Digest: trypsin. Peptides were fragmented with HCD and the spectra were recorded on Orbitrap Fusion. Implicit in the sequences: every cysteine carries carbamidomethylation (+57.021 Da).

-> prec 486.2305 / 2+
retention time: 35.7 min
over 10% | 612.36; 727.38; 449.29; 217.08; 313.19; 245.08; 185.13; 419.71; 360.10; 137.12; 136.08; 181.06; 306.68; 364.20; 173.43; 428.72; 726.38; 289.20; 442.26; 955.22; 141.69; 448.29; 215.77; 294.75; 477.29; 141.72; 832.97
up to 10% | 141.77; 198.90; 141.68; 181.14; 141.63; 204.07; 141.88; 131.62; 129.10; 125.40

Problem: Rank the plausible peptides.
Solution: DEDYK[Label:13C(6)15N(2)]QR[Label:13C(6)15N(4)]
Probability correct: 99%
Could also be: none

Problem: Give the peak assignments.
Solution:
mz,ion
612.36,y4
727.38,y5
449.29,y3
217.08,a2
313.19,y2
245.08,b2
185.13,y1
419.71,y6-H2O²⁺
360.10,b3
136.08,Y immonium
306.68,y4²⁺
364.20,y5²⁺
428.72,y6²⁺

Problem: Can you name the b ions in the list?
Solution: b2 and b3.